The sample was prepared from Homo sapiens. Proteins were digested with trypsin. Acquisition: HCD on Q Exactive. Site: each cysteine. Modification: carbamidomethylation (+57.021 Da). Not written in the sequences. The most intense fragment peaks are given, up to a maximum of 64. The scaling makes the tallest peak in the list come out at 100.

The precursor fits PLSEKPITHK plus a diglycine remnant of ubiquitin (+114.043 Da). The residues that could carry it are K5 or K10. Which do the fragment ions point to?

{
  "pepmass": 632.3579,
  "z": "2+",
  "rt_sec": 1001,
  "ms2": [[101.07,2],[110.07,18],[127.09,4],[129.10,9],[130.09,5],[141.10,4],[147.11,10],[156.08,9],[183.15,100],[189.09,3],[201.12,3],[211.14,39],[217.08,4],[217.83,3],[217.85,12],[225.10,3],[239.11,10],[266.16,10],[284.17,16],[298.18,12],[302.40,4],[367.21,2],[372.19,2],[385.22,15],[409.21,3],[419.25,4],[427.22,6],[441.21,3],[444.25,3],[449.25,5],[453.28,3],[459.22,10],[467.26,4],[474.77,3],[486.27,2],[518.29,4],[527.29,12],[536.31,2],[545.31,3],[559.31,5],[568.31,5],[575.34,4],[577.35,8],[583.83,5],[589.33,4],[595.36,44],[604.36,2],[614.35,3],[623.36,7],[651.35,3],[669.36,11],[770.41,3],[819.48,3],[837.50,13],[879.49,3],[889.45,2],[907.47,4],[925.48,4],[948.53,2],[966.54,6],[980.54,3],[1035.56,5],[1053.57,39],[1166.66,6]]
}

K5, not K10, is consistent with y2+ at 284.17, y3+ at 385.22 and y5+ at 595.36. PLSEK[GG]PITHK, with K5 as the site.

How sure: very strong
Peak annotations:
| m/z | ion |
|---|---|
| 110.07 | Imm-H |
| 129.10 | y1-H2O+ |
| 130.09 | y1-NH3+ |
| 147.11 | y1+ |
| 183.15 | a2+ |
| 189.09 | int SE-CO |
| 201.12 | int LS |
| 211.14 | b2+ |
| 217.08 | int SE |
| 239.11 | int TH |
| 266.16 | y2-H2O+ |
| 284.17 | y2+ |
| 298.18 | b3+ |
| 367.21 | y3-H2O+ |
| 372.19 | int EK[GG] |
| 385.22 | y3+ |
| 409.21 | b4-H2O+ |
| 419.25 | y6++ |
| 427.22 | b4+ |
| 441.21 | int SEK[GG]-H2O |
| 449.25 | int PITH |
| 453.28 | int K[GG]PI |
| 459.22 | int SEK[GG] |
| 474.77 | y7-H2O++ |
| 518.29 | y8-H2O++ |
| 527.29 | y8++ |
| 559.31 | b9++ |
| 577.35 | y5-H2O+ |
| 583.83 | y9++ |
| 595.36 | y5+ |
| 623.36 | prec-H2O++ |
| 651.35 | b5-H2O+ |
| 669.36 | b5+ |
| 819.48 | y6-H2O+ |
| 837.50 | y6+ |
| 879.49 | b7+ |
| 948.53 | y7-H2O+ |
| 966.54 | y7+ |
| 980.54 | b8+ |
| 1035.56 | y8-H2O+ |
| 1053.57 | y8+ |
| 1166.66 | y9+ |